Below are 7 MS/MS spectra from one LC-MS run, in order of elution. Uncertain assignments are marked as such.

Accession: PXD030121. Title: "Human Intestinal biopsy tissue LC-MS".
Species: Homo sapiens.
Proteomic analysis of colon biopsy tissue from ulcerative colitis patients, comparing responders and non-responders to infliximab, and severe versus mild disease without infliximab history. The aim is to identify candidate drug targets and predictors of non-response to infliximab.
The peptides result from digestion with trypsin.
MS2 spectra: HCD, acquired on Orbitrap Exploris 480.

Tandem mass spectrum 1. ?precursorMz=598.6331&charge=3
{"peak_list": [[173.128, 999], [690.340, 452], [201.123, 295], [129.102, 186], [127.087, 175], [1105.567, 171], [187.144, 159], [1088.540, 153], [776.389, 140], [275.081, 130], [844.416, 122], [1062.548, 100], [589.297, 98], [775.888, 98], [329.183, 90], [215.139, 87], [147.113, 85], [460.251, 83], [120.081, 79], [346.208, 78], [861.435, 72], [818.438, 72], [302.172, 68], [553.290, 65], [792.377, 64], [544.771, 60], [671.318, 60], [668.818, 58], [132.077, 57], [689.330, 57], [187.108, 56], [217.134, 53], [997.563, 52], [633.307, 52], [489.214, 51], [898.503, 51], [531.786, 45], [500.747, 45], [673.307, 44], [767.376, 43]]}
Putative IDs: {"TVTINC[Carbamidomethyl]PFK[Carbamyl]TENAQK": "highly likely, 90%"}
Assignments:
| m/z | ion |
|---|---|
| 173.128 | a(2) |
| 690.340 | y(6) |
| 201.123 | b(2) |
| 129.102 | y(1)-18 |
| 1105.567 | y(9) |
| 187.144 | internal-TI-28 |
| 1088.540 | y(9)-17 |
| 275.081 | internal-NC[Carbamidomethyl] |
| 844.416 | y(7)-17 |
| 589.297 | y(5) |
| 329.183 | y(3)-17 |
| 215.139 | internal-TI |
| 147.113 | y(1) |
| 460.251 | y(4) |
| 120.081 | F immonium |
| 346.208 | y(3) |
| 861.435 | y(7) |
| 302.172 | b(3) |
| 553.290 | y(9)(2+) |
| 544.771 | y(9)-17(2+) |
| 671.318 | b(6)-18 |
| 689.330 | b(6) |
| 633.307 | y(10)(2+) |
| 489.214 | internal-TINC[Carbamidomethyl] |
| 673.307 | y(6)-17 |

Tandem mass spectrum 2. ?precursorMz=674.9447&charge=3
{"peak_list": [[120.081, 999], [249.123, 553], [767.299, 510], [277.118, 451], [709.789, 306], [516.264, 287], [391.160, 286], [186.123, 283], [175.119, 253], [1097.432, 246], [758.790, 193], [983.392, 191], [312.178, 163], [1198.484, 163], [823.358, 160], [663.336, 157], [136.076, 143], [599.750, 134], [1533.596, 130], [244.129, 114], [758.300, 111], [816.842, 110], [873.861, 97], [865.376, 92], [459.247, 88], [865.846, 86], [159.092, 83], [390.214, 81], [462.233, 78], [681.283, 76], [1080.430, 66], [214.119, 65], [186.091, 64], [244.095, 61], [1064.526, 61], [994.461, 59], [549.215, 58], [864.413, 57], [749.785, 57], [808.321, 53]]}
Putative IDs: {"FENVN[Deamidated]GYTNC[Carbamidomethyl]C[Carbamidomethyl]FGFHR": "almost certain, 99%"}
Assignments:
| m/z | ion |
|---|---|
| 120.081 | F immonium |
| 249.123 | a(2) |
| 767.299 | y(12)(2+) |
| 277.118 | b(2) |
| 709.789 | y(11)(2+) |
| 516.264 | y(4) |
| 391.160 | b(3) |
| 186.123 | internal-NV-28 |
| 175.119 | y(1) |
| 1097.432 | y(8) |
| 758.790 | y(12)-17(2+) |
| 983.392 | y(7) |
| 312.178 | y(2) |
| 1198.484 | y(9) |
| 823.358 | y(6) |
| 663.336 | y(5) |
| 136.076 | Y immonium |
| 599.750 | y(9)(2+) |
| 1533.596 | y(12) |
| 758.300 | y(12)-18(2+) |
| 816.842 | y(13)(2+) |
| 873.861 | y(14)(2+) |
| 459.247 | y(3) |
| 681.283 | y(10)(2+) |
| 1080.430 | y(8)-17 |
| 214.119 | internal-NV |
| 549.215 | y(8)(2+) |
| 808.321 | b(7)-17 |

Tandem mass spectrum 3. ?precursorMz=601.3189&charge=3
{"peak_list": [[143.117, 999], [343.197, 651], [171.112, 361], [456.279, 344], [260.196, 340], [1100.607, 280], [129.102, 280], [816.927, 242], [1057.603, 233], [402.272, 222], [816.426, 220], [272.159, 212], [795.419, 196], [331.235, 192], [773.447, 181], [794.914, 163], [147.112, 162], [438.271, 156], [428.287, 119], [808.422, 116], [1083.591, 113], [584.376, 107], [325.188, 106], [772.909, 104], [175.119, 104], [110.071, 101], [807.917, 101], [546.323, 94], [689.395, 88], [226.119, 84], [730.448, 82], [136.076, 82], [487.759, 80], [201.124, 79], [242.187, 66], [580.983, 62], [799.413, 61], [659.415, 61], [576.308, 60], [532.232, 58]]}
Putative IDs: {"GLSSDNKPMVNLDK[Carbamyl]LK": "highly likely, 85%"}
Assignments:
| m/z | ion |
|---|---|
| 143.117 | a(2) |
| 171.112 | b(2) |
| 260.196 | y(2) |
| 1100.607 | y(9) |
| 129.102 | y(1)-18 |
| 816.927 | y(14)(2+) M+1 |
| 816.426 | y(14)(2+) |
| 773.447 | y(6) |
| 147.112 | y(1) |
| 808.422 | y(14)-17(2+) M+1 |
| 1083.591 | y(9)-17 |
| 772.909 | y(13)(2+) |
| 807.917 | y(14)-17(2+) |
| 546.323 | y(4) |
| 201.124 | internal-LS |
| 242.187 | y(2)-18 |
| 659.415 | y(5) |

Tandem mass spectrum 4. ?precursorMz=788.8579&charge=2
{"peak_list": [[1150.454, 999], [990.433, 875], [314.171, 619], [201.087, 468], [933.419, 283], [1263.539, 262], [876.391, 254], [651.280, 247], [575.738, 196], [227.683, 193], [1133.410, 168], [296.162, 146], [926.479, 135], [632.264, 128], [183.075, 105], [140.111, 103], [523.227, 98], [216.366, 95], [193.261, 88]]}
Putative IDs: {"EALLC[Carbamidomethyl]GGPQGAC[Carbamidomethyl]SEK": "almost certain, 99%"}
Assignments:
| m/z | ion |
|---|---|
| 1150.454 | y(11) |
| 990.433 | y(10) |
| 314.171 | b(3) |
| 201.087 | b(2) |
| 933.419 | y(9) |
| 1263.539 | y(12) |
| 876.391 | y(8) |
| 651.280 | y(6) |
| 575.738 | y(11)(2+) |
| 296.162 | b(3)-18 |
| 183.075 | b(2)-18 |
| 523.227 | y(4) |

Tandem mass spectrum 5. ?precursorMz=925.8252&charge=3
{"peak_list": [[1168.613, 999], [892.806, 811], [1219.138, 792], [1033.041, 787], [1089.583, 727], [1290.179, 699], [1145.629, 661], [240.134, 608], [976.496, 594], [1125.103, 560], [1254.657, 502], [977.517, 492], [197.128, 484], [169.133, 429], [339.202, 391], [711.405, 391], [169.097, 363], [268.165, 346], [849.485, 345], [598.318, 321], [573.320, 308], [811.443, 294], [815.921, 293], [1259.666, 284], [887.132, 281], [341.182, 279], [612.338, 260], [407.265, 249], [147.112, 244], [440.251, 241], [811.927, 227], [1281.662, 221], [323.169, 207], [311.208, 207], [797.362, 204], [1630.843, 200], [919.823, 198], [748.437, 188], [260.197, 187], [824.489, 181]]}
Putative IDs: {"VPAATSAIITNDGIGINPAQTAGNVFLK + a sodium ion in place of a proton (+21.982 Da) (site open)": "highly likely, 90%"}
Assignments:
| m/z | ion |
|---|---|
| 1168.613 | y(23)(2+) |
| 892.806 | y(27)(3+) |
| 1219.138 | y(24)(2+) |
| 1033.041 | y(20)(2+) |
| 1089.583 | y(21)(2+) |
| 1290.179 | y(26)(2+) |
| 1145.629 | y(11) |
| 240.134 | internal-PAA |
| 976.496 | y(19)(2+) |
| 1125.103 | y(22)(2+) |
| 1254.657 | y(25)(2+) |
| 197.128 | b(2) |
| 169.133 | a(2) |
| 339.202 | b(4) |
| 711.405 | b(8) |
| 169.097 | internal-PA |
| 268.165 | b(3) |
| 849.485 | y(8) |
| 598.318 | b(7) |
| 573.320 | y(11)(2+) |
| 1259.666 | y(12) |
| 341.182 | internal-PAAT |
| 407.265 | y(3) |
| 147.112 | y(1) |
| 440.251 | b(5) |
| 1281.662 | y(26)-17(2+) |
| 311.208 | a(4) |
| 1630.843 | b(17) |
| 919.823 | prec-18(3+) |
| 748.437 | y(7) |
| 260.197 | y(2) |
| 824.489 | b(9) |

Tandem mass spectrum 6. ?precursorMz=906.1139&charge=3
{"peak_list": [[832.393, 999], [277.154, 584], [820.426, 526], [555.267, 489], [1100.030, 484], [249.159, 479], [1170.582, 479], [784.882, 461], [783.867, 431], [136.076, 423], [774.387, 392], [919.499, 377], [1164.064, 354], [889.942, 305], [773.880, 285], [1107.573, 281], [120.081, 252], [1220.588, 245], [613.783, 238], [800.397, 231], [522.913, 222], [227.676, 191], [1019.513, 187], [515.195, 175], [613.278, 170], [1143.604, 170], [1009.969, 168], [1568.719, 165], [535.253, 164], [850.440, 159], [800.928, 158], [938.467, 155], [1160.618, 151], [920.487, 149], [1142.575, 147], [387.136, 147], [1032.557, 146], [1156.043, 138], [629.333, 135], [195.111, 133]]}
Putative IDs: {"YLLQYQEPIPC[Carbamidomethyl]EQLVTALC[Carbamidomethyl]DIK + a sodium ion in place of a proton (+21.982 Da) (site open)": "about even, 40%"}
Assignments:
| m/z | ion |
|---|---|
| 277.154 | b(2) |
| 820.426 | y(7) |
| 1100.030 | y(18)(2+) |
| 249.159 | a(2) |
| 784.882 | y(13)(2+) |
| 136.076 | Y immonium |
| 919.499 | y(8) |
| 1164.064 | y(19)(2+) |
| 889.942 | y(15)(2+) |
| 1220.588 | y(20)(2+) |
| 1143.604 | y(10)-17 |
| 1009.969 | y(17)-17(2+) |
| 1568.719 | y(13) |
| 535.253 | y(4) |
| 938.467 | b(7) |
| 1160.618 | y(10) |
| 1032.557 | y(9) |

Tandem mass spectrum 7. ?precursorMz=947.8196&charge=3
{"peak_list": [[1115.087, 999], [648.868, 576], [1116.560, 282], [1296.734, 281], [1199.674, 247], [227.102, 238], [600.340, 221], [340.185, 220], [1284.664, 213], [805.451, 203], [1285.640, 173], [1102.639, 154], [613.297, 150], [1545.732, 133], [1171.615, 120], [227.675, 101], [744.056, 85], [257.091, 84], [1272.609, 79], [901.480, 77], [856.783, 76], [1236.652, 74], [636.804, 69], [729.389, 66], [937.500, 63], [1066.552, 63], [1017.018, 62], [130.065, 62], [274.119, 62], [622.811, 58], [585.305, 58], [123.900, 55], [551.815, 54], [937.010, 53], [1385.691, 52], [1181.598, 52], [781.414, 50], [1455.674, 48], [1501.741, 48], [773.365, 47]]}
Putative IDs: no reliable match